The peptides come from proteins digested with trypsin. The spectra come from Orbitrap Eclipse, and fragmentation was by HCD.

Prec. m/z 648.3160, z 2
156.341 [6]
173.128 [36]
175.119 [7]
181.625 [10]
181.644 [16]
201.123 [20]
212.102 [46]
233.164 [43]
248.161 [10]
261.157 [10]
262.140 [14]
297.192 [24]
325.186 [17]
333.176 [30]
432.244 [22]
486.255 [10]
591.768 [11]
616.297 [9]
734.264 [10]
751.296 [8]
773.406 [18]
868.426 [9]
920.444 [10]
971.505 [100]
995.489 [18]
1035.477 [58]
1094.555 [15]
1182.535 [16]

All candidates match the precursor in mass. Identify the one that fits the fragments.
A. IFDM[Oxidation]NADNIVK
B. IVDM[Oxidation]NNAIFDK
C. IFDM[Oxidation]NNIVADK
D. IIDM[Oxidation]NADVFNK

The peptide is IFDM[Oxidation]NNIVADK (C). For the b and y ions, the match counts are 6 for A, 3 for B, 10 for C and 4 for D.

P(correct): 0.99
Peak assignments:
y9: 1035.477
a2: 233.164
y3: 333.176
y4: 432.244
y7: 773.406
y10: 1182.535
y2: 262.140
y10++: 591.768
y8: 920.444
b2: 261.157
b6-NH3: 734.264
b6: 751.296